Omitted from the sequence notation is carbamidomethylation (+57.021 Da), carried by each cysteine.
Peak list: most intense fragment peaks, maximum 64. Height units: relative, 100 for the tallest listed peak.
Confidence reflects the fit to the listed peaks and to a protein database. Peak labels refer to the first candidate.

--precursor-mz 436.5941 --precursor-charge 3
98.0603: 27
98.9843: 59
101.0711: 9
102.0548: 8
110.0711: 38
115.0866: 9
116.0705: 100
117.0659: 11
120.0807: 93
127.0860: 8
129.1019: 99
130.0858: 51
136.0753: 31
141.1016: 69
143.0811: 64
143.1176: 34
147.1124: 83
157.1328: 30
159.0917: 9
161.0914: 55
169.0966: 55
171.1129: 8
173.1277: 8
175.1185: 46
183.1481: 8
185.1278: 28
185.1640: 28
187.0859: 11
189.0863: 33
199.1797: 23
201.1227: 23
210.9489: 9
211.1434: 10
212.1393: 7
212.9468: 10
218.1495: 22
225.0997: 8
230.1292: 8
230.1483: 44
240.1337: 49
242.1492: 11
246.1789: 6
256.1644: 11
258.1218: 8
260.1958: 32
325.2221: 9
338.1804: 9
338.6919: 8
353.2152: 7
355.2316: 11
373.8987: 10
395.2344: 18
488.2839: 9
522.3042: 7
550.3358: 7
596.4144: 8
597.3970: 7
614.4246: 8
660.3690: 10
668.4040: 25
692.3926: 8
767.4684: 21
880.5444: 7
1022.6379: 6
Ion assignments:
y1 147.11
y2 218.15
y6 668.40
y7 767.47
y8 880.54
y10 1022.64
y11^3 373.90
b2 189.09
y1-H2O 129.10
y1-NH3 130.09
y2-NH3 201.12
a2 161.09
internal-PAA 240.13
internal-AAL 256.16
internal-SHL 338.18
internal-PAAL 353.22
internal-AALV 355.23
imm H 110.07
First choice: STPAALVSHLLAK
Chance of being right: 99%
Next best: nothing close
PTMs: none | Molecular formula: C59H102N16O17 | Explained intensity: 35% | Backbone bonds with an ion: 7 of 12 | Source protein: Diacylglycerol O-acyltransferase (PTTT1_LOCUS11869, A0A8J9SHP6) | Residues: 368-380 | Precursor neutral mass: 1306.760 Da

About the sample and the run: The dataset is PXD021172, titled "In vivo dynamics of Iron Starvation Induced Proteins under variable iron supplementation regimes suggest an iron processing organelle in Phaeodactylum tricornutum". The sample analysed here came from Phaeodactylum tricornutum. The sample: material: cells. Digestion of the proteins employed trypsin. Spectra were acquired on Q Exactive Plus.